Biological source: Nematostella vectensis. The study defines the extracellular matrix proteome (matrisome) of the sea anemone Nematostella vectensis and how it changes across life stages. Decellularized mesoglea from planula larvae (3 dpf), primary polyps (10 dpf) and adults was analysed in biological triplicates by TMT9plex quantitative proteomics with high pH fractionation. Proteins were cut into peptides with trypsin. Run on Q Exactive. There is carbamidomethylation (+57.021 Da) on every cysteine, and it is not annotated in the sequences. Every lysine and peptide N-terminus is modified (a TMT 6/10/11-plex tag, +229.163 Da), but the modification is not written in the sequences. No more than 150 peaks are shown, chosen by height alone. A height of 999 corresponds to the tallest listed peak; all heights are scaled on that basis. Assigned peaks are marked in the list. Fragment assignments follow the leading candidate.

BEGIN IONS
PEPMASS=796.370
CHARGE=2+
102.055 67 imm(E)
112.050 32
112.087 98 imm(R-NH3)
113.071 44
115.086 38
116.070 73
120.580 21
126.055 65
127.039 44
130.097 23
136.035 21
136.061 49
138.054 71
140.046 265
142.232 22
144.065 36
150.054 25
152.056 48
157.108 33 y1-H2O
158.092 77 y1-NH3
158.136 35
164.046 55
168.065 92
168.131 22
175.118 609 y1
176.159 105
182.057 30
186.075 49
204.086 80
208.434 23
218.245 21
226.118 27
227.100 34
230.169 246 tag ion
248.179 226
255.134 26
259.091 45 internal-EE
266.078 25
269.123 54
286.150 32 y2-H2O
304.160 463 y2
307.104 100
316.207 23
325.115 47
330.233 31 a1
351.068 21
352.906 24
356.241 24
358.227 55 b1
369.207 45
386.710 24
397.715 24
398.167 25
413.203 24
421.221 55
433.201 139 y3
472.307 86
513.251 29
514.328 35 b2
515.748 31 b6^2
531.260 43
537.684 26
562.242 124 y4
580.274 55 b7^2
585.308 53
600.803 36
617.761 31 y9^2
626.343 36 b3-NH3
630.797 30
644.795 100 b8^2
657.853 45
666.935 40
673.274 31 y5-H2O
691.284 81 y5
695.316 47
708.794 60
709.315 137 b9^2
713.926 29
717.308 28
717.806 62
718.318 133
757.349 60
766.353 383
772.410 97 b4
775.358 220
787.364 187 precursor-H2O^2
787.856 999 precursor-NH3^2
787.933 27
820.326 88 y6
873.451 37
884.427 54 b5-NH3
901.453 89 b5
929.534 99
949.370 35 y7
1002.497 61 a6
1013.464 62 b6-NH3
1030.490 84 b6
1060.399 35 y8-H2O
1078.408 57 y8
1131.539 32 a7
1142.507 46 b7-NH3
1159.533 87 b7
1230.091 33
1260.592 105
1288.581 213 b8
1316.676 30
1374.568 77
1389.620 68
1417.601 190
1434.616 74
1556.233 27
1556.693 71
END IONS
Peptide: QREEEEEEER
ID confidence: high
Runners-up: n/a
Modifications: only the fixed ones
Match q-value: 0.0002
Species: Nematostella vectensis
Observed mass: 1590.725 Da
Residues the ladder does not order: none